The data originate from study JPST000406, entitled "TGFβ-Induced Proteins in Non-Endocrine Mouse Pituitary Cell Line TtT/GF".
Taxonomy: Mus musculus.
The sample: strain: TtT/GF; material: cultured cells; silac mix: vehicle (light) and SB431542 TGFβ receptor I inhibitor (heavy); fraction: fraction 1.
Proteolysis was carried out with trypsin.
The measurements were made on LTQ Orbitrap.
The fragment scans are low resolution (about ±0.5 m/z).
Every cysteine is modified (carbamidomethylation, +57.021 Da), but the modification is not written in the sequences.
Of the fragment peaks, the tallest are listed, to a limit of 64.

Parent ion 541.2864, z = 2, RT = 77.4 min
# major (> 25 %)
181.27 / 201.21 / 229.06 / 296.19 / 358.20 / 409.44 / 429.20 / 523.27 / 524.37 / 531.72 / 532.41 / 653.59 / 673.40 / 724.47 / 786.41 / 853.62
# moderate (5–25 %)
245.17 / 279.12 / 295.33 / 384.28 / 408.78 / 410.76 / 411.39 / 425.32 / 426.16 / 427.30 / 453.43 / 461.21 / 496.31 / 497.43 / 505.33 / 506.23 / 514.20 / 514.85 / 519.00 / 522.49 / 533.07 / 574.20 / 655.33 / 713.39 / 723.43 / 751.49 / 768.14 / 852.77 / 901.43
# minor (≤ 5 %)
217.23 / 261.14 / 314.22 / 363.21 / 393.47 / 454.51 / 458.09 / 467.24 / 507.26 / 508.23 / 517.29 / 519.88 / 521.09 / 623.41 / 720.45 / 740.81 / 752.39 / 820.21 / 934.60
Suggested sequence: DLEALMLDR(+6.02) (almost certain, 99%)
Modifications: a heavy SILAC label on R9
Elemental formula: C39[13C]6H78N12O16S
Protein match: Phosphoglucomutase-1 (Pgm1, Q9D0F9)
Protein positions: 444-452
Organism: Mus musculus
Observed mass: 1080.558 Da
Identified fragments: y1 +R(+6.02) = 181.27, y2 +D = 296.19, y3 +L = 409.44, y5 +LM = 653.59, y6 +A = 724.47, y7 +E = 853.62, y7^2+ = 427.30, b2 +DL = 229.06, b3 +E = 358.20, b4 +A = 429.20, b6 +LM = 673.40, b7 +L = 786.41, b8 +D = 901.43, y2-NH3 = 279.12, b6-H2O = 655.33, a2 = 201.21, precursor-H2O^2+ = 532.41